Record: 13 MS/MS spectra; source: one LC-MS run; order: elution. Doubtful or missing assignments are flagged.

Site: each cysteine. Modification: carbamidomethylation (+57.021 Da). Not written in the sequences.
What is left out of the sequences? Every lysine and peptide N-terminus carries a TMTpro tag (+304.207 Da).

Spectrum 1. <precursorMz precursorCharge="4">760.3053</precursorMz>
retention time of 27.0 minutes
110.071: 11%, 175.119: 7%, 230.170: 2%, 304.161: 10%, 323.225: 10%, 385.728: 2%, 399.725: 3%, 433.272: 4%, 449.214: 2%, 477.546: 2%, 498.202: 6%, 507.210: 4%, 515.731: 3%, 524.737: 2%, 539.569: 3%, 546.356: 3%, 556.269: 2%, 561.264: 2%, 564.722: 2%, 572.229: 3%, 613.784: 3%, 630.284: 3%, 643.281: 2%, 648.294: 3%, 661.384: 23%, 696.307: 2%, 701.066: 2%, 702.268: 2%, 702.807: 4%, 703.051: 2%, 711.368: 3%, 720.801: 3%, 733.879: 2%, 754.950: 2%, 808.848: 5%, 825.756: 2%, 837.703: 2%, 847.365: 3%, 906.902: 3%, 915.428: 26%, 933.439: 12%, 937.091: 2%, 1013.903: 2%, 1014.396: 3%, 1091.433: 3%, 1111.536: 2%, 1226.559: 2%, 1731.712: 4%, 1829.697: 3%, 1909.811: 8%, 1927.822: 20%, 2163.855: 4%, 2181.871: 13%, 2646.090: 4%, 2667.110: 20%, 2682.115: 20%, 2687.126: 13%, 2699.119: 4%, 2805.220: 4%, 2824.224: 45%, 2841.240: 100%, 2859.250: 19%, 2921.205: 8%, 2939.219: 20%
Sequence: no confident match

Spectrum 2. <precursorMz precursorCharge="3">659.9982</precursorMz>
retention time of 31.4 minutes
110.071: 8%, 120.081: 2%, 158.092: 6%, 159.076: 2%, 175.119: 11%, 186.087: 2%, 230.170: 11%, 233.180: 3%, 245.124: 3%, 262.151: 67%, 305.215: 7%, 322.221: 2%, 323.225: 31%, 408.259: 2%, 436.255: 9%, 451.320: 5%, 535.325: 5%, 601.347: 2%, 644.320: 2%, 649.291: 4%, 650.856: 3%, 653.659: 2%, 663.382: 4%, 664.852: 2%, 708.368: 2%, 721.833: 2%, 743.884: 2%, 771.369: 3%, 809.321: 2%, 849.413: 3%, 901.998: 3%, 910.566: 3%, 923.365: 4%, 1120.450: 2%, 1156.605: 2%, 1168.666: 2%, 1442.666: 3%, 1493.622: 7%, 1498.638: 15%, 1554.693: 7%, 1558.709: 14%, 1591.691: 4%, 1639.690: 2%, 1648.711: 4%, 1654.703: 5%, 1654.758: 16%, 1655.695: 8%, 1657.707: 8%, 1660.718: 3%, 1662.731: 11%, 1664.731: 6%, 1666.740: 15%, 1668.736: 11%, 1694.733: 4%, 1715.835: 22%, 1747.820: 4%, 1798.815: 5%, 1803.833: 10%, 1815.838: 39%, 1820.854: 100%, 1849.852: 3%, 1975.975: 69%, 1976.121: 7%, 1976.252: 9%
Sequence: none found

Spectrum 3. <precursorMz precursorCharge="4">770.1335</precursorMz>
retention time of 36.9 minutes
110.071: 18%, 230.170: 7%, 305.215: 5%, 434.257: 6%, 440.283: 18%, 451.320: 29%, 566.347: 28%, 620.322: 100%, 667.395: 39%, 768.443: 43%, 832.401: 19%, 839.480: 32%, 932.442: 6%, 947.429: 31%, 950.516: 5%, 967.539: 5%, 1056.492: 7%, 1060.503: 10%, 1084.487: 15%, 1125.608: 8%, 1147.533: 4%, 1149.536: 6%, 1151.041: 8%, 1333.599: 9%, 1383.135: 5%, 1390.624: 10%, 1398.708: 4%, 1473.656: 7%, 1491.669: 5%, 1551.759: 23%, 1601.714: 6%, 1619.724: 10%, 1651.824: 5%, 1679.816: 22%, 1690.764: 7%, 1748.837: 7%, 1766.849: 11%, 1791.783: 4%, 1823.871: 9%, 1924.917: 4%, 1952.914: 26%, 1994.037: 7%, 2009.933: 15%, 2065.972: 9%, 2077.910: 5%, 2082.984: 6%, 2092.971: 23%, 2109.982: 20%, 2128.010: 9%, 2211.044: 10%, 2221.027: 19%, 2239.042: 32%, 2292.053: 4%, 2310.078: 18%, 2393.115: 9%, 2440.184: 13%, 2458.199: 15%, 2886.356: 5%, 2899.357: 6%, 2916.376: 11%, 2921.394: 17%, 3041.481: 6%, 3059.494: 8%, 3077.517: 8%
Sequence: none found

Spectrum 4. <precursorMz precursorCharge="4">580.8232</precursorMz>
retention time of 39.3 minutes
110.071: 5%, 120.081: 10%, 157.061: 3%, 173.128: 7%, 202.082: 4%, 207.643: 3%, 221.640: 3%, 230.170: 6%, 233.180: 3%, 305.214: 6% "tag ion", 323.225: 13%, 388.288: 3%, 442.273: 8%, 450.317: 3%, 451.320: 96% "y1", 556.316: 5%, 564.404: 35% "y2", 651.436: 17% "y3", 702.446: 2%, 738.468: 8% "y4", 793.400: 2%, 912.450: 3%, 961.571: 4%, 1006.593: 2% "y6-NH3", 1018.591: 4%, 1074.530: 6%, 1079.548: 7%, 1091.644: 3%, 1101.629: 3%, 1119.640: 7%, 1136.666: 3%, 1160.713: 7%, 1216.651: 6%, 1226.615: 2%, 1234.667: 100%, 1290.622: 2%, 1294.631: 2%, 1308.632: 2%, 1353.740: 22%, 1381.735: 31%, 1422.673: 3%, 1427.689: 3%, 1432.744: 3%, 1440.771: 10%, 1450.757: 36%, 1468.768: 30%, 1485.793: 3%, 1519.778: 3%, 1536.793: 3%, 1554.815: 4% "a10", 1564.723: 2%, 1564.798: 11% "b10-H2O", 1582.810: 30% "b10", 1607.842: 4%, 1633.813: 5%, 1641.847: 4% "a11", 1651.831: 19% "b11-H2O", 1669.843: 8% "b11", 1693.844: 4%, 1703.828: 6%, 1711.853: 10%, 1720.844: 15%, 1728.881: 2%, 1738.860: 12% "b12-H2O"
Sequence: NM[Oxidation]GYVQQRRESSLK
How sure: 40%
Next best: none

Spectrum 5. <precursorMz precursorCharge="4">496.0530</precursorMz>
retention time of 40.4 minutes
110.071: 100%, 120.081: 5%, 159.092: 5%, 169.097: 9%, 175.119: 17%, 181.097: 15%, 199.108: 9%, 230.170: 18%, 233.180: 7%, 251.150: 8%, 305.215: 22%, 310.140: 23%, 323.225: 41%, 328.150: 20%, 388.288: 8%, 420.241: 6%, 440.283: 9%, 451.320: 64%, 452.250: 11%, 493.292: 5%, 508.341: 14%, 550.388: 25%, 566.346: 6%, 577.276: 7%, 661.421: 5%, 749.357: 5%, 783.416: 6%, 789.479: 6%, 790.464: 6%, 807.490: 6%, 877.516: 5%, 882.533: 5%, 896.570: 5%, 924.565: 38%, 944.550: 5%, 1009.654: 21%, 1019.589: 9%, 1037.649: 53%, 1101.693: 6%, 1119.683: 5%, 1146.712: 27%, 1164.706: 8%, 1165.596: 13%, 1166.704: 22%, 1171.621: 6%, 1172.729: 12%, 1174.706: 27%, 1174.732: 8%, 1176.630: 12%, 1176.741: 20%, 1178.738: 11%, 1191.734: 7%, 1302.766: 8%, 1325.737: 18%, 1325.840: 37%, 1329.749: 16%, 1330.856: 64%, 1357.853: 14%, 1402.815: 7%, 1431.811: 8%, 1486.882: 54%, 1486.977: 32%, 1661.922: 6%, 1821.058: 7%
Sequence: unknown

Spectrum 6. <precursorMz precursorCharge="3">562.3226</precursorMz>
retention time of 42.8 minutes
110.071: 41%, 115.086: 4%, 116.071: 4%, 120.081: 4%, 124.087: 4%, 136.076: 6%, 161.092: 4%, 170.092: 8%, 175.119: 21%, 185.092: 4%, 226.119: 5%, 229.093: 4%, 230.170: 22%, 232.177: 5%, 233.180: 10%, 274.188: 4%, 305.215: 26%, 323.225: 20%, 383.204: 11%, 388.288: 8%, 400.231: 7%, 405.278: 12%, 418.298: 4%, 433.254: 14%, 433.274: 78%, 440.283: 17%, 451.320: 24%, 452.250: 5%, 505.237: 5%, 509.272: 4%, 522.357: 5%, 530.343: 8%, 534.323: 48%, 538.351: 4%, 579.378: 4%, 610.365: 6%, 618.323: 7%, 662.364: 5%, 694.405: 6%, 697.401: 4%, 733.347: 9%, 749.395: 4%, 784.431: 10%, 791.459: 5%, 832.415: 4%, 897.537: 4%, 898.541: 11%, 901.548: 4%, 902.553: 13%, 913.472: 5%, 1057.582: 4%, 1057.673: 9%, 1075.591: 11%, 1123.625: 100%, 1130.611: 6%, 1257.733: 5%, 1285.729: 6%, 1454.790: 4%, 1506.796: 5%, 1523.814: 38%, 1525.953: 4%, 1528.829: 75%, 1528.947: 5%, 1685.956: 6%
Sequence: no reliable match

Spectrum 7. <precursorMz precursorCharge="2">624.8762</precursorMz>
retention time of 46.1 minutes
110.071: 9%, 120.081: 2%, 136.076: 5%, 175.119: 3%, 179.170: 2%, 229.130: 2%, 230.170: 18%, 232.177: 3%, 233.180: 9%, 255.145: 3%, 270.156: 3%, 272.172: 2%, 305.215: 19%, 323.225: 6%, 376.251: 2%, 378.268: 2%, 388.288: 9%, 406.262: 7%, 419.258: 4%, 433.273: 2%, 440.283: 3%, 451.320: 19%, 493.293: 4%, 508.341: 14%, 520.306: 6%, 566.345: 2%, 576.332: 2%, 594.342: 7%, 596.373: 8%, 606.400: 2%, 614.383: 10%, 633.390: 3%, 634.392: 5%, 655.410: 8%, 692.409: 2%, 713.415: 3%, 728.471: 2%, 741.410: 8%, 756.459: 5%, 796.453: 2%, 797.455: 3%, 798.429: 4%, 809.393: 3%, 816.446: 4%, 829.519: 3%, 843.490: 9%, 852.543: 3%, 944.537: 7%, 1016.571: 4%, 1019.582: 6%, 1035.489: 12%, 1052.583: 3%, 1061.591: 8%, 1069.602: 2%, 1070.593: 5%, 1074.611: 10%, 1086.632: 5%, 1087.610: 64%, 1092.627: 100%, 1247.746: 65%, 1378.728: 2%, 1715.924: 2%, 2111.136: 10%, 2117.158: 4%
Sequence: not identified

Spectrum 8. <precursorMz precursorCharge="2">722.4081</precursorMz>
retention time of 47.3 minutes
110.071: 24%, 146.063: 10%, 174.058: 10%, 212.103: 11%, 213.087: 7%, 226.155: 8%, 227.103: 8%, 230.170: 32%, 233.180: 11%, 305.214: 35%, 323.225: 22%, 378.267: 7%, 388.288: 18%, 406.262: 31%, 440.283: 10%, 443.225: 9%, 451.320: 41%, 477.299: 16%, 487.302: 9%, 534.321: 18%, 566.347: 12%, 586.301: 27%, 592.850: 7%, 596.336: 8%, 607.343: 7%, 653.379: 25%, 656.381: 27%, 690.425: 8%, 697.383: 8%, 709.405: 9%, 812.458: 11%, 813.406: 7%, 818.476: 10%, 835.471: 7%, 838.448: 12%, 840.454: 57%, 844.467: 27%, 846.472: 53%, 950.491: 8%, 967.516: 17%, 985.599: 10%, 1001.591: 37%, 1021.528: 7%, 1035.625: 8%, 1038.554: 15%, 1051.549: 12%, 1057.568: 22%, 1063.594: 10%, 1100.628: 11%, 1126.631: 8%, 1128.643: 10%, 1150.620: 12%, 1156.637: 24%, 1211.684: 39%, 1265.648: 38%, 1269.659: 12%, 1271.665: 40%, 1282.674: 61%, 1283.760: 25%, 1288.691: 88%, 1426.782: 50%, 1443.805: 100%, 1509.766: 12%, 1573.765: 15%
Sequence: not identified

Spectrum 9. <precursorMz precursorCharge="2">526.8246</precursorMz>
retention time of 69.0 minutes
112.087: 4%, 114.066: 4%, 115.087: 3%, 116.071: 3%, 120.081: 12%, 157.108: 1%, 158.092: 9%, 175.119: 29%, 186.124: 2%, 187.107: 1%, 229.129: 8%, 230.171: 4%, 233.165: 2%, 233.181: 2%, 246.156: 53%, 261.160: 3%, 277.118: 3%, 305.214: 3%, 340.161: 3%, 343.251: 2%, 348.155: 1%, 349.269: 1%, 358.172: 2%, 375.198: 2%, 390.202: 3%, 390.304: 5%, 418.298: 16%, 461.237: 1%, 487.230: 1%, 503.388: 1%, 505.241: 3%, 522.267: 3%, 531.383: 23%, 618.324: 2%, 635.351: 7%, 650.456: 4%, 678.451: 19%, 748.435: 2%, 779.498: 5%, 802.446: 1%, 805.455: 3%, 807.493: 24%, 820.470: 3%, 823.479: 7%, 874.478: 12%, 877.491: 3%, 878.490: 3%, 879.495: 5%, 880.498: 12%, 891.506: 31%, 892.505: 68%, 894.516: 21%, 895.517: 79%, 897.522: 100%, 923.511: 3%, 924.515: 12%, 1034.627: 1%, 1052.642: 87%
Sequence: not identified

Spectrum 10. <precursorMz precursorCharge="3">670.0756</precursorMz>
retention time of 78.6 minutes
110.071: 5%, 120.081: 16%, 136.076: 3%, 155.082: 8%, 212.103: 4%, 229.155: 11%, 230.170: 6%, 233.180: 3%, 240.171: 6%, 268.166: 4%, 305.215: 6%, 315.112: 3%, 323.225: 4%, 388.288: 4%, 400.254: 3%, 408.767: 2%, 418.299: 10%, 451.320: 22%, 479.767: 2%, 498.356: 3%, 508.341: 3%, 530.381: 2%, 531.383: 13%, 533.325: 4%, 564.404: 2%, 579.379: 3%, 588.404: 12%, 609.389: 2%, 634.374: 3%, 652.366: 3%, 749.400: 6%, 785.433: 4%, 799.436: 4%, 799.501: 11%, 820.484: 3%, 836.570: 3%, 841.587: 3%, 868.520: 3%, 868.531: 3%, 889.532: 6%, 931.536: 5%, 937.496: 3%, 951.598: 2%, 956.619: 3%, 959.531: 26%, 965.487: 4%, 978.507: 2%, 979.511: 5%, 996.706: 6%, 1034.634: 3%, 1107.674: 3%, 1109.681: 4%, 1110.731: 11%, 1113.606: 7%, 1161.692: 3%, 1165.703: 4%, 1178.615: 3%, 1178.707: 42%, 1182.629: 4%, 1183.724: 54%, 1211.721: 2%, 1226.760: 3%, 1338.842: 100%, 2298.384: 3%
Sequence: unknown

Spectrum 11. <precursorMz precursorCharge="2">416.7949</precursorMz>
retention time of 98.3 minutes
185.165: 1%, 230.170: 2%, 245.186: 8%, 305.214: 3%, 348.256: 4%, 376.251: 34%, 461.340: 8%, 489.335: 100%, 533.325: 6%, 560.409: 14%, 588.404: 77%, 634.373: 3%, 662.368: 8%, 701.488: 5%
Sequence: no confident match

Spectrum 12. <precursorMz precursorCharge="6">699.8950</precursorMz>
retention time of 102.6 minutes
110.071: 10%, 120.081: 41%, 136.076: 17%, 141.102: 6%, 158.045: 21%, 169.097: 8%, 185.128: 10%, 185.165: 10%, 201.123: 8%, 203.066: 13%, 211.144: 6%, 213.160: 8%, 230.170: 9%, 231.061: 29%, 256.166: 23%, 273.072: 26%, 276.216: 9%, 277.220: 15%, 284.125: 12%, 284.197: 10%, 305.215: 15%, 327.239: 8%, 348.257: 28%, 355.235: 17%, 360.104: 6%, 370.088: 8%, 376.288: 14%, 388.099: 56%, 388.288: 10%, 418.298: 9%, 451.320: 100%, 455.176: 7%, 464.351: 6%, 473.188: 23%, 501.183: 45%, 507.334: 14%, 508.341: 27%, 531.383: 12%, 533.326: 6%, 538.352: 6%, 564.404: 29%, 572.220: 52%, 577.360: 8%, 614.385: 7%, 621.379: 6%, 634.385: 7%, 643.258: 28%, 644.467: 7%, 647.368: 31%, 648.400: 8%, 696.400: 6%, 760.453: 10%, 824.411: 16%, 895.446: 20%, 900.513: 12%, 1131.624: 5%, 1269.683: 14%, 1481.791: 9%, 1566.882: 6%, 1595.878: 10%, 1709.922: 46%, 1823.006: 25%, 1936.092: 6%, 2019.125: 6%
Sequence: no peptide assigned

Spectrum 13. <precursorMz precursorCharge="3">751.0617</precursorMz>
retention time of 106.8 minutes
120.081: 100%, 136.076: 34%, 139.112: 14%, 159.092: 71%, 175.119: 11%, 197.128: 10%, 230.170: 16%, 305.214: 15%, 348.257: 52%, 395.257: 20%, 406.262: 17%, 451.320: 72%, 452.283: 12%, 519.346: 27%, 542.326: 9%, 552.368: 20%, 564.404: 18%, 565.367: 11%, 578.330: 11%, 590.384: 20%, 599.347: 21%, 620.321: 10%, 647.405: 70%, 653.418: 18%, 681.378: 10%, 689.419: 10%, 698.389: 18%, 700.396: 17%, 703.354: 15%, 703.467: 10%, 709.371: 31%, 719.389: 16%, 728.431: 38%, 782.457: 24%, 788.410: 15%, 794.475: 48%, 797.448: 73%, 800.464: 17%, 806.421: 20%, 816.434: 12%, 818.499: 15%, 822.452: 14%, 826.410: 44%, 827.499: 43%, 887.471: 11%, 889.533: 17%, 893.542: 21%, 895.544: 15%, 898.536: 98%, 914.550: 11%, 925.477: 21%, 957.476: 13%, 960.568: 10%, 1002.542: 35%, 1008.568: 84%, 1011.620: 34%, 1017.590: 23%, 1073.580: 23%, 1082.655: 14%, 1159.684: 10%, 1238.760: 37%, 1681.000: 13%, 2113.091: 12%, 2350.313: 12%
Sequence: no reliable match

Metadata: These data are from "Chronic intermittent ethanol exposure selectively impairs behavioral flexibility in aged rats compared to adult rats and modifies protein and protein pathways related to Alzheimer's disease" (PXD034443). The sample was taken from Rattus norvegicus. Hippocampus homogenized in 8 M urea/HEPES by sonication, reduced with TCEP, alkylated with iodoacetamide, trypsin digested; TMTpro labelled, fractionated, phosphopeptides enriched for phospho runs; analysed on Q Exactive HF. Conditions of this sample: material: hippocampus; time: young adult (8 weeks old at start); tmt mix: ethanol gavage and water gavage rats; fraction: 12. The protease here was trypsin. Data acquired on Q Exactive HF.